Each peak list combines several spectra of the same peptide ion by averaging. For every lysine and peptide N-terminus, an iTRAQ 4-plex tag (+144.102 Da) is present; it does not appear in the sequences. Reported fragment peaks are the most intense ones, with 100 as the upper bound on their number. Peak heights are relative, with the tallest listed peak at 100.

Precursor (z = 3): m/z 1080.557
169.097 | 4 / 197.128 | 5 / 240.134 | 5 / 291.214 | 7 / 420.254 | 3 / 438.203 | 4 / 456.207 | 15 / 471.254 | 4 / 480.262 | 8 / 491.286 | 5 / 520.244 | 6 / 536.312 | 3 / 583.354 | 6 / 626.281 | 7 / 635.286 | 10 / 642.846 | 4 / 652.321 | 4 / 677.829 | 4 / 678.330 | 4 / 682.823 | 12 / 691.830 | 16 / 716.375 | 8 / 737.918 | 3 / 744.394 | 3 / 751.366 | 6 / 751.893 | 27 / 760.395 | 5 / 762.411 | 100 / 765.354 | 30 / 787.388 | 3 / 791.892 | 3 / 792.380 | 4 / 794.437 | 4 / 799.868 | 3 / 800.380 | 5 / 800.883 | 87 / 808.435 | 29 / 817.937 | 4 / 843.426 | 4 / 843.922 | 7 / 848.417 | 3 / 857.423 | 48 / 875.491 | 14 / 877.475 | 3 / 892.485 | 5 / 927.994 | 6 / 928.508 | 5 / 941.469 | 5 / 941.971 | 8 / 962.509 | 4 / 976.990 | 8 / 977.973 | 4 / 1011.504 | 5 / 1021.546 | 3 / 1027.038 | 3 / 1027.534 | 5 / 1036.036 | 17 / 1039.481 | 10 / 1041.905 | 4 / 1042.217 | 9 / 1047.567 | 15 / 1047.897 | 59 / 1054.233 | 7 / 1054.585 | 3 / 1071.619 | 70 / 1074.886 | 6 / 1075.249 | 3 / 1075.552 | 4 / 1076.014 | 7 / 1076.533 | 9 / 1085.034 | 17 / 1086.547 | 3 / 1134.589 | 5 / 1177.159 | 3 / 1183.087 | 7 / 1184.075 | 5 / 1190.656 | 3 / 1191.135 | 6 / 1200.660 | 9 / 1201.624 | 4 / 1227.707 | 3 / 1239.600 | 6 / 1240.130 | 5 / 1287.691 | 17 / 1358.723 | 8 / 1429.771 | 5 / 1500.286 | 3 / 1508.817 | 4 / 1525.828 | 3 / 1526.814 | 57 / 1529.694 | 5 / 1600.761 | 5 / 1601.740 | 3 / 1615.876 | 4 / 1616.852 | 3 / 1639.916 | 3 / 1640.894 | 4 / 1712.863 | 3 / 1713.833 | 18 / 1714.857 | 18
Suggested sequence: RRGSGS(ph)VDETLFALPAASEPVIPSSAEK
Estimated probability: 0.55
Close rivals: RRGS(ph)GSVDETLFALPAASEPVIPSSAEK (confidence 0.40)
From protein: Reticulon-4 (Rtn4, Q99P72); Protein's organism: Mus musculus
Fragment matches (first sequence): 169.10 is internal PA, 197.13 is internal PV, 240.13 is internal PAA, 291.21 is y1, 420.25 is y2, 456.21 is internal PAASE, 471.25 is b8-H3PO4^2, 491.29 is y3, 520.24 is b8^2, 536.31 is y9^2, 583.35 is b4-H2O, 626.28 is b10-H2O^2, 635.29 is b10^2, 642.85 is b11-H3PO4^2, 682.82 is b11-H2O^2, 691.83 is b11^2, 716.38 is b12-H3PO4^2, 744.39 is y6-H2O, 751.89 is b13-H3PO4^2, 762.41 is y6, 765.35 is b12^2, 792.38 is b13-NH3^2, 800.88 is b13^2, 808.44 is b14-H3PO4^2, 848.42 is b14-H2O^2, 857.42 is b14^2, 875.49 is y7, 892.49 is b16-H3PO4^2, 927.99 is b17-H3PO4^2, 928.51 is b17-H3PO4^2 iso1, 941.47 is b16^2, 941.97 is b16^2 iso1, 976.99 is b17^2, 1011.50 is b18-H2O^2, 1036.04 is b19-H3PO4^2, 1039.48 is b8, 1047.90 is precursor-H3PO4^3, 1054.59 is y9-NH3, 1071.62 is y9, 1074.89 is precursor-NH3^3, 1076.01 is b19-H2O^2, 1076.53 is b19-H2O^2 iso1, 1085.03 is b19^2, 1183.09 is b21^2, 1200.66 is y10, 1287.69 is y11, 1358.72 is y12, 1429.77 is y13, 1508.82 is y14-H2O, 1526.81 is y14, 1600.76 is b13, 1601.74 is b13 iso1, 1615.88 is b14-H3PO4, 1639.92 is y15, 1640.89 is y15 iso1, 1713.83 is b14, 1714.86 is b14 iso1

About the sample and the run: Species of origin: Mus musculus. Precursor fragmentation: HCD.